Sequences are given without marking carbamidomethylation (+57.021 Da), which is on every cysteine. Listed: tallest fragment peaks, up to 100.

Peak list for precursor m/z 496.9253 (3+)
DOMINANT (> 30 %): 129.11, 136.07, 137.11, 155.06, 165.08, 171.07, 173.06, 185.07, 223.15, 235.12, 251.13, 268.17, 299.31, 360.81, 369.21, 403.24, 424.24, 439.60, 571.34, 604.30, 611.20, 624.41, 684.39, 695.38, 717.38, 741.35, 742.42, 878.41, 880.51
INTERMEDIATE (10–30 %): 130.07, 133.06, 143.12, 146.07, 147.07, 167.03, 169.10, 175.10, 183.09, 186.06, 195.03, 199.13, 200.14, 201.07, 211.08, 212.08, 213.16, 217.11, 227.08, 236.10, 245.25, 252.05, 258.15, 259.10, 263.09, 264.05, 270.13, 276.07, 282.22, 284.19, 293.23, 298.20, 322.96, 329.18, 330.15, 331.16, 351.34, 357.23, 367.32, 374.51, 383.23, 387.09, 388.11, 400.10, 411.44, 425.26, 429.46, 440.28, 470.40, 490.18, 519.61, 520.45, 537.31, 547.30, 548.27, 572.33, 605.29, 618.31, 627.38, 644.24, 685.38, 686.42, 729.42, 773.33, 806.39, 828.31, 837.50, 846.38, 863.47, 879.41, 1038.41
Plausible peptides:
1) HLSLCHGLSDLAR[+10.0083], 99%
Mods: a heavy SILAC label on R13; Precursor mass error: -0.1 ppm; Bond coverage: 8 of 12; Taxon: Homo sapiens; Precursor neutral mass: 1487.754 Da; Stretches of unproven order: H1-L2, S3-L4, S9-D10, L11-A12
Annotated peaks: y1 (185.07), a2 (223.15), b2 (251.13), y3 (369.21), b7(2+) (403.24), y8(2+) (439.60), y5 (571.34), y5 iso1 (572.33), b5 (611.20), y6 (684.39), y6 iso1 (685.38), y7 (741.35), y7 iso1 (742.42), y8 (878.41), y8 iso1 (879.41), y9 (1038.41)

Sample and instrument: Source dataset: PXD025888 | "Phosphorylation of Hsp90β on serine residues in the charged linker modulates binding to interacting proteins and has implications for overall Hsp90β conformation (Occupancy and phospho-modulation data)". In terms of species, the sample is from Homo sapiens. Mass spectrometer: Orbitrap Fusion. Fragment masses are of low resolution, good to about 0.5 m/z.